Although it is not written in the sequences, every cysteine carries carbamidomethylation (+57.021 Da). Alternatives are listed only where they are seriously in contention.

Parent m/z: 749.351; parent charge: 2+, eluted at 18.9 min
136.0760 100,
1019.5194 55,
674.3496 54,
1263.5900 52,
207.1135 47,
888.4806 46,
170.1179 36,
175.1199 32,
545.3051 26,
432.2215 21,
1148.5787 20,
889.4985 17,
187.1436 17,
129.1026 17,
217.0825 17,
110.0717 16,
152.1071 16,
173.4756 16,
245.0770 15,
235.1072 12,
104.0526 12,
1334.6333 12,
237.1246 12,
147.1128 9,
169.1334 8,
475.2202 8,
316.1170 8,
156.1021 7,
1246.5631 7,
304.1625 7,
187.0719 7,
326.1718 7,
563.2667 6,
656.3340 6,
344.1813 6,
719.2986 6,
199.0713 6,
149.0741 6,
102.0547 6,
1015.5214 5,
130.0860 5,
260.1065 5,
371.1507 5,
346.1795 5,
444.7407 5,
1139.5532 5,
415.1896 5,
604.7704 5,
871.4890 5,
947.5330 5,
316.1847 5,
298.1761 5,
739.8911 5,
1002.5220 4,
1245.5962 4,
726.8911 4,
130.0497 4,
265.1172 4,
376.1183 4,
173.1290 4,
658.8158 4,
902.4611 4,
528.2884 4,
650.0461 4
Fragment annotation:
* 175.1199 = y1+
* 304.1625 = y2+
* 432.2215 = y3+
* 545.3051 = y4+
* 674.3496 = y5+
* 888.4806 = y6+
* 444.7407 = y6++
* 1019.5194 = y7+
* 1148.5787 = y8+
* 1263.5900 = y9+
* 1334.6333 = y10+
* 235.1072 = b2+
* 415.1896 = y3-NH3+
* 656.3340 = y5-H2O+
* 1245.5962 = y9-H2O+
* 1246.5631 = y9-NH3+
* 658.8158 = y10-H2O++
* 207.1135 = a2+
* 187.0719 = internal-AD
* 217.0825 = internal-DE-CO
* 245.0770 = internal-DE
* 316.1170 = internal-ADE
* 316.1847 = internal-K[hydroxyisobutyryl]E-CO
* 326.1718 = internal-K[hydroxyisobutyryl]E-H2O
* 344.1813 = internal-K[hydroxyisobutyryl]E
* 346.1795 = internal-MK[hydroxyisobutyryl]
* 376.1183 = internal-DEM
* 475.2202 = internal-EMK[hydroxyisobutyryl]
* 102.0547 = imm E
* 104.0526 = imm M
* 136.0760 = imm Y
Assignment: YADEMK[hydroxyisobutyryl]EIQER
Estimated confidence: 0.90
Runners-up: none
Mods: hydroxyisobutyrylation on K6
Molecular formula: C63H100N16O24S
Calculated mass: 1496.6817 Da
Matched intensity: 69%
Cleavages seen: 10 of 10
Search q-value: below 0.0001
Species: Mus musculus
Measured neutral mass: 1496.687 Da
Order taken from the database: none

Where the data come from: Organism: Mus musculus. Digestion of the proteins employed trypsin. Spectra were acquired by HCD fragmentation; the instrument was Q Exactive Plus.